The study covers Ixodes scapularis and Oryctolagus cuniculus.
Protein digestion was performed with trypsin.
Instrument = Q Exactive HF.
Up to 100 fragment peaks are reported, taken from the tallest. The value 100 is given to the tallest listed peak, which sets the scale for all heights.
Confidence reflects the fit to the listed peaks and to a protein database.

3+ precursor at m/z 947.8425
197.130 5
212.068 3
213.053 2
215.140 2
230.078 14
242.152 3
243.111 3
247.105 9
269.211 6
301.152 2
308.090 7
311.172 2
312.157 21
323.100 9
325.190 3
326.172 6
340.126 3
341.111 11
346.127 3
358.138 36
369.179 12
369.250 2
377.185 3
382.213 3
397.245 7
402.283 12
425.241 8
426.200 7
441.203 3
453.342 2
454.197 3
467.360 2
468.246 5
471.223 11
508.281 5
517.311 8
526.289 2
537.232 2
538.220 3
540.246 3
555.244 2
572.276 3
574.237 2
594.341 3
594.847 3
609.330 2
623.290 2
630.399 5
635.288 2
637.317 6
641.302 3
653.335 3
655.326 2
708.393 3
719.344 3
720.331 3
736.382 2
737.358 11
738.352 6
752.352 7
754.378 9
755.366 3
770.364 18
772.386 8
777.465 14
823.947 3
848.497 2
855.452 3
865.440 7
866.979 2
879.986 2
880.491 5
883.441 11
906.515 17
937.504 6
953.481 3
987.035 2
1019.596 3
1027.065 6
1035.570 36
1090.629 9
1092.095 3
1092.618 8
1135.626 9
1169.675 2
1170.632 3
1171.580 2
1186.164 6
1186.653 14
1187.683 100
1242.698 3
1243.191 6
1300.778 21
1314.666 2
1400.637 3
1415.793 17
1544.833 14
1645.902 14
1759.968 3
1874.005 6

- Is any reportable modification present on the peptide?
  Nope.

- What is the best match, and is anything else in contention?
  DNQLTSLPVDLTEDLPALEFLDVKR
ID confidence: 0.99
Next best: none

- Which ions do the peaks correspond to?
  402.283 (y3), 517.311 (y4), 630.399 (y5), 777.465 (y6), 906.515 (y7), 1019.596 (y8), 1090.629 (y9), 1187.683 (y10), 594.341 (y10(2+)), 1300.778 (y11), 1415.793 (y12), 708.393 (y12(2+)), 1544.833 (y13), 1645.902 (y14), 879.986 (y15(2+)), 1874.005 (y16), 937.504 (y16(2+)), 987.035 (y17(2+)), 1035.570 (y18(2+)), 1092.095 (y19(2+)), 1135.626 (y20(2+)), 1186.164 (y21(2+)), 1242.698 (y22(2+)), 230.078 (b2), 358.138 (b3), 471.223 (b4), 572.276 (b5), 772.386 (b7), 1169.675 (y10-18), 1170.632 (y10-17), 1027.065 (y18-17(2+)), 212.068 (b2-18), 213.053 (b2-17), 340.126 (b3-18), 341.111 (b3-17), 454.197 (b4-17), 555.244 (b5-17), 641.302 (b6-18), 754.378 (b7-18), 755.366 (b7-17), 197.130 (internal PV), 215.140 (internal LT), 242.152 (internal QL), 243.111 (internal NQ), 312.157 (internal PVD), 326.172 (internal DLP), 346.127 (internal TED), 397.245 (internal SLPV), 425.241 (internal LPVD), 526.289 (internal PVDLT), 594.847 (y10(2+)+i), 1243.191 (y22(2+)+i)

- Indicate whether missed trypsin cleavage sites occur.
  1 missed: after K24.

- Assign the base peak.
  What appears at m/z 1187.683 is y10, namely the last 10 residues (PALEFLDVKR), charge 1+.

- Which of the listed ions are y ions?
  y3, y4, y5, y6, y7, y8, y9, y10, y11, y12, y13, y14, y15, y16, y17, y18, y19, y20, y21 and y22.